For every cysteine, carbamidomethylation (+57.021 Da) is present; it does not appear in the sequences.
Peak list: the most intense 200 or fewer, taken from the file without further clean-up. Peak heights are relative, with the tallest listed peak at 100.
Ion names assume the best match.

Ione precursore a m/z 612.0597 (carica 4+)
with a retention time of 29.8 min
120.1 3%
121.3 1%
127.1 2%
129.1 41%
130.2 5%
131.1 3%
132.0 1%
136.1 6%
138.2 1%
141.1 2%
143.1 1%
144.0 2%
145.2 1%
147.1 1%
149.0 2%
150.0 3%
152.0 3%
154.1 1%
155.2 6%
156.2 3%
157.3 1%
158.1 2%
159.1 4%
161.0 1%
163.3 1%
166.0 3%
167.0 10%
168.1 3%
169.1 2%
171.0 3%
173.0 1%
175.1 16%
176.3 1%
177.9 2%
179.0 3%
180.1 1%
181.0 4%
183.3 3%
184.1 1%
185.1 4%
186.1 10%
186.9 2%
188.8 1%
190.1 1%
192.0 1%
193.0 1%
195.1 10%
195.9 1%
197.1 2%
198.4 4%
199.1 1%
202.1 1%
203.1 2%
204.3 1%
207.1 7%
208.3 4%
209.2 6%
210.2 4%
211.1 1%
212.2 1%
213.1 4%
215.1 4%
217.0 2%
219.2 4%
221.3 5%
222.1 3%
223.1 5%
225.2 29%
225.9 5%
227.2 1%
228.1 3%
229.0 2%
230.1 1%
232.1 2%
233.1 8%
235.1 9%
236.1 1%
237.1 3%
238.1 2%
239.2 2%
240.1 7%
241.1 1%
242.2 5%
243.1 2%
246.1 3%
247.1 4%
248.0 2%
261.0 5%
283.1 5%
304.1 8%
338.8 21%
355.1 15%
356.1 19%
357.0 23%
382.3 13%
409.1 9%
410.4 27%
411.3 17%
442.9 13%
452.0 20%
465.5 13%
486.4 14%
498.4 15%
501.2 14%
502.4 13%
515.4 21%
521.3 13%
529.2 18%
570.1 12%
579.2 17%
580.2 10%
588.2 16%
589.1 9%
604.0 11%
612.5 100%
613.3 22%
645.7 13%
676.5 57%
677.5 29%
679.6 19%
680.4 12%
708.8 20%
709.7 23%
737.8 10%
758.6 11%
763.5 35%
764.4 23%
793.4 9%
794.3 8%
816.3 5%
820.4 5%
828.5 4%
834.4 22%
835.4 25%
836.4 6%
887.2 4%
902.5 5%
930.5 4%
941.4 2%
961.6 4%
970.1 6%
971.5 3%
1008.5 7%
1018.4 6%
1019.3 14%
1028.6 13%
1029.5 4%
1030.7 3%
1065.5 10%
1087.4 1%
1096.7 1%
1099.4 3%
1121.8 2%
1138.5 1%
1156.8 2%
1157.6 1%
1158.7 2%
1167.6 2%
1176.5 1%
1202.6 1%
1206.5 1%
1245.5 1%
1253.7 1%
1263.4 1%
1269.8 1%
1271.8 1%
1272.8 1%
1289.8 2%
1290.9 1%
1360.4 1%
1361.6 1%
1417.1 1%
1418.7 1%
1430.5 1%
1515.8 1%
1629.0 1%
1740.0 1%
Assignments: y1 +R = 175.1; y2 +A = 246.1; y3 +Y = 409.1; y5 +GI = 579.2; y6 +P = 676.5; y6++ = 338.8; y7 +S = 763.5; y8 +A = 834.4; y9 +H = 971.5; y10 +G = 1028.6; y13++ +FIQ = 708.8; y14 +V = 1515.8; y14++ = 758.6; y18++ = 941.4; y19++ +G = 970.1; y20++ +P = 1018.4; b2 +GK = 186.1; b4 +SH = 410.4; b6++ +PG = 283.1; b9 +GGD = 793.4; b10 +H = 930.5; b11++ +V = 515.4; b12 +F = 1176.5; b13 +I = 1289.8; b13++ = 645.7; b14++ +Q = 709.7; b15++ +G = 737.8; b21++ = 1019.3; y2-H2O = 228.1; y11-H2O = 1138.5; a10 = 902.5; y7++ or a4 = 382.3; y9++ or b15-H2O+++ = 486.4; y20+++ or b21+++ = 679.6; imm. F = 120.1; imm. Y = 136.1; y6 isotope = 677.5; b13 isotope = 1290.9
Proposed peptide: GKSHPGGGDHVFIQGHASPGIYAR, secure
PTMs: none; Theoretical neutral mass: 2444.2098 Da; Cleavages seen: 18 of 23; Taxon: Mycolicibacterium smegmatis; Neutral mass: 2444.210 Da; Order not fixed by the main ion series: G1-K2, S3-H4, G7-D9, G20-I21

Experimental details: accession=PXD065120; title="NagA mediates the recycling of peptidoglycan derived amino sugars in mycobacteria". The specimen is from Mycolicibacterium smegmatis. Experimental condition: material: whole cells; medium: Middlebrook 7H9; time: mid-exponential phase (OD600 0.8); genotype: wild type. Protease for the digest: trypsin. Instrument for these spectra: Orbitrap Fusion. MS2 resolution: low (0.5 m/z tolerance).